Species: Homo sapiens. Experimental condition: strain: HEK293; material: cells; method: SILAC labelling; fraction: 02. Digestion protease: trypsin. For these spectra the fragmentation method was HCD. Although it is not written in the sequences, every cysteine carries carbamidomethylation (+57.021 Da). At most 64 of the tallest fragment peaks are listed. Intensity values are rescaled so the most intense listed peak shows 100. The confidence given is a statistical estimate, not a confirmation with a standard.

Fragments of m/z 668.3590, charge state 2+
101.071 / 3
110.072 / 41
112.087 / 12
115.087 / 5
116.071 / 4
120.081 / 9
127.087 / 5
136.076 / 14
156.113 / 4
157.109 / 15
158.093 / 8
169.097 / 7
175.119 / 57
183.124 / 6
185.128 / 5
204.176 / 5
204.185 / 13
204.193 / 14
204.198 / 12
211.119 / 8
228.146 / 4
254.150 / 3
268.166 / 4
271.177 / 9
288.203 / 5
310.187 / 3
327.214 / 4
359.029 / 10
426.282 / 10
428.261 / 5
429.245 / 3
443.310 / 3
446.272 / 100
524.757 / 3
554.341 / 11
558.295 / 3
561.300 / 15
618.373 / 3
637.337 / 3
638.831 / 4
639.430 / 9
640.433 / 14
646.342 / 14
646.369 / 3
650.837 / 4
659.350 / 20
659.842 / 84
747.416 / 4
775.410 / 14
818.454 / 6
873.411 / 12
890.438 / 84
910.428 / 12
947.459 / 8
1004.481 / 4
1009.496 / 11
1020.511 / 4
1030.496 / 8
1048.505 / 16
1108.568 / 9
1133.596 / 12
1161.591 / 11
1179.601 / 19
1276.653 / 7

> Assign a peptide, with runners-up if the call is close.
RAVVGYEDGTIR - 0.99

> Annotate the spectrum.
imm R-NH3 112.087, imm Y 136.076, y1-H2O+ 157.109, y1-NH3+ 158.093, y1+ 175.119, b2-NH3+ 211.119, b2+ 228.146, y2-NH3+ 271.177, y2+ 288.203, b3-NH3+ 310.187, b3+ 327.214, b4+ 426.282, y4-H2O+ 428.261, y4-NH3+ 429.245, y4+ 446.272, b10++ 524.757, y5+ 561.300, a6+ 618.373, b6+ 646.369, precursor-H2O++ 659.350, precursor-NH3++ 659.842, a7+ 747.416, b7+ 775.410, b8-NH3+ 873.411, b8+ 890.438, y8+ 910.428, b9+ 947.459, y9+ 1009.496, a10+ 1020.511, b10-H2O+ 1030.496, b10+ 1048.505, y10+ 1108.568, a11+ 1133.596, b11+ 1161.591, y11+ 1179.601

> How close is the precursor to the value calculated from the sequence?
m/z (calc) = 668.3544; error = +6.9 ppm.

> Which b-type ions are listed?
b2, b3, b4, b6, b7, b8, b9, b10 and b11.